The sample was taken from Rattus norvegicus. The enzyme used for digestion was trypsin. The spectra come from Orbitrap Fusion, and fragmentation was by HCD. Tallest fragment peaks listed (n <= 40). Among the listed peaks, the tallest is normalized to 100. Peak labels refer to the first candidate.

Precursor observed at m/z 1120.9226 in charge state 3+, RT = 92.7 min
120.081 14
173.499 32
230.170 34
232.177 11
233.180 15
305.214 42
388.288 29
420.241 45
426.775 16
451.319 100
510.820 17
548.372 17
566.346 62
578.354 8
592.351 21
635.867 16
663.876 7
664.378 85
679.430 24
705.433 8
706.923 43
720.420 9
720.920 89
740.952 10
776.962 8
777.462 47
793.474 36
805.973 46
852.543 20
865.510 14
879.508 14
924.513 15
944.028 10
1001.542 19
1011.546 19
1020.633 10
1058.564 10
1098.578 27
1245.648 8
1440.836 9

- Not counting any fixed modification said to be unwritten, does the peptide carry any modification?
  Yes. Reportable: a TMTpro tag on the N-terminus, a TMTpro tag on K2 and a TMTpro tag on K22.

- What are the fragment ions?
  120.081 immonium F | 305.214 tag ion | 420.241 b1 | 426.775 b2(2+) | 451.319 y1 | 510.820 b4(2+) | 566.346 y2 | 592.351 b5(2+) | 635.867 b6(2+) | 664.378 b7(2+) | 679.430 y3 | 720.920 b8(2+) | 777.462 b9(2+) | 793.474 y4 | 805.973 b10(2+) | 852.543 b2 | 879.508 b11(2+) | 924.513 y5 | 944.028 b12(2+) | 1001.542 b13(2+) | 1011.546 y6 | 1020.633 b4 | 1058.564 b14(2+) | 1098.578 y7 | 1245.648 y8 | 1440.836 b8

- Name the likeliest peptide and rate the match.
  (+304.21)-DK(+304.21)PAYSGLLGFEDNFSSMNLDK(+304.21) (high, 99%)